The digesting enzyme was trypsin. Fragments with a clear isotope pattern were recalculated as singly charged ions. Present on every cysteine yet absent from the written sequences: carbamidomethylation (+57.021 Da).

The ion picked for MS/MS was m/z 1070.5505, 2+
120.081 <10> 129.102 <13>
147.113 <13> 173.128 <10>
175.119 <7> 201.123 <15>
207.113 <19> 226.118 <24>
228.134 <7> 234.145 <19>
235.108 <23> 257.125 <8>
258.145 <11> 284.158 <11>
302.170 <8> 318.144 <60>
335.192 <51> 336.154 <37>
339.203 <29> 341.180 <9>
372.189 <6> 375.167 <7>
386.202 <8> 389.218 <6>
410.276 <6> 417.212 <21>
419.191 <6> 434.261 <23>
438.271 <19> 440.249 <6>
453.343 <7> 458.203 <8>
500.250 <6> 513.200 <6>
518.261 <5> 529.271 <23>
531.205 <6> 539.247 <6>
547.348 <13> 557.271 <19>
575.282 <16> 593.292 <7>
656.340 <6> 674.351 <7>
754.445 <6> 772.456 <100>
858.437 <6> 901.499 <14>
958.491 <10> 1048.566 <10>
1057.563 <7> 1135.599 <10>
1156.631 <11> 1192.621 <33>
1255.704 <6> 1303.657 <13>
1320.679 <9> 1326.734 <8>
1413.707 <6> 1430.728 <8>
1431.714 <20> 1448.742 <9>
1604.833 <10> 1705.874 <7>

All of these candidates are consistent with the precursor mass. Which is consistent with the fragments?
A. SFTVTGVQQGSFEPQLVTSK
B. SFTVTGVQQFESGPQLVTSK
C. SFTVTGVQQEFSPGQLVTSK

Pick A, SFTVTGVQQGSFEPQLVTSK.

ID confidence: confident
Interpreted peaks:
  120.081 immonium F
  129.102 y1-H2O
  147.113 y1
  173.128 int(TV-CO)
  201.123 int(TV)
  207.113 a2
  226.118 int(PQ)
  228.134 int(VQ)
  234.145 y2
  235.108 b2
  257.125 int(QQ)
  258.145 int(VTG)
  284.158 int(TVT-H2O)
  302.170 int(TVT)
  318.144 b3-H2O
  335.192 y3
  336.154 b3
  339.203 int(PQL)
  386.202 int(TGVQ)
  417.212 b4-H2O
  434.261 y4
  438.271 int(PQLV)
  518.261 b5-H2O
  547.348 y5
  575.282 b6-H2O
  593.292 b6
  674.351 b7-H2O
  754.445 y7-H2O
  772.456 y7
  901.499 y8
  1048.566 y9
  1135.599 y10
  1192.621 y11
  1303.657 y12-NH3
  1320.679 y12
  1430.728 y13-H2O
  1431.714 y13-NH3
  1448.742 y13
  1604.833 y15
  1705.874 y16